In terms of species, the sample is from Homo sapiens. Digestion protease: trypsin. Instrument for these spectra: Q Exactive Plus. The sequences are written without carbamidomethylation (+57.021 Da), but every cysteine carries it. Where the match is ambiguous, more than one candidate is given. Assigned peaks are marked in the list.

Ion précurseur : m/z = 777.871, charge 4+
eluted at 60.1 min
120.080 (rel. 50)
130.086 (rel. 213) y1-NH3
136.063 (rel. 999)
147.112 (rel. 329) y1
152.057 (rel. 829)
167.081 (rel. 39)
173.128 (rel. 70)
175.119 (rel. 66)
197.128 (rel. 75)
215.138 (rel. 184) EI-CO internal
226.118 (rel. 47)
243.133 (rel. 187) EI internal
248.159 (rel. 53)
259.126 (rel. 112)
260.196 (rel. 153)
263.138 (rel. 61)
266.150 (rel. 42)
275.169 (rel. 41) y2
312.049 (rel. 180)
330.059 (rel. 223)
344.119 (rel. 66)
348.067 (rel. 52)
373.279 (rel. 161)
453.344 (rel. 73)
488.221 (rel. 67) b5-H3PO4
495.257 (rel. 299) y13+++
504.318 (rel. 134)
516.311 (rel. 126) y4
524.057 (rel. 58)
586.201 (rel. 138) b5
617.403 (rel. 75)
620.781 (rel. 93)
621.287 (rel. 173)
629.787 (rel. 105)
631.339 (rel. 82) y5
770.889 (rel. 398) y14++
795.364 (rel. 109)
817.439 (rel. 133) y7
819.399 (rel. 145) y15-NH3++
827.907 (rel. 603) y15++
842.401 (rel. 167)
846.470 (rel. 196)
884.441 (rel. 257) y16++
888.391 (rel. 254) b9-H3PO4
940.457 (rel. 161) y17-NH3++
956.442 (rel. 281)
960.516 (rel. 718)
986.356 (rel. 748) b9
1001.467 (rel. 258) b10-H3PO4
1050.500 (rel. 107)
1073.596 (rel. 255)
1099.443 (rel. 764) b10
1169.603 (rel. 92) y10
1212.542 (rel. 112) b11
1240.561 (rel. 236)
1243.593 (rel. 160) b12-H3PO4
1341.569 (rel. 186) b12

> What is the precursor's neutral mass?
Take the m/z, subtract 1.00728, multiply what remains by 4, and you get 3107.455 Da.

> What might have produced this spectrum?
1. [Gln->pyro-Glu]-QGS[Phospho]LHVGDEILEINGTNVTNHSVDQLQK (confidence 0.99)

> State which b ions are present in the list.
b5, b9, b10, b11 and b12.

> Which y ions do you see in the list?
y1, y2, y4, y5, y7, y10, y13, y14, y15 and y16.

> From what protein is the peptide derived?
55 kDa erythrocyte membrane protein (MPP1, Q00013), residues 108 to 135.

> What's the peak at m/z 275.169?
The peak at m/z 275.169 is assigned to y2, which represents the last 2 residues (QK), charge 1+.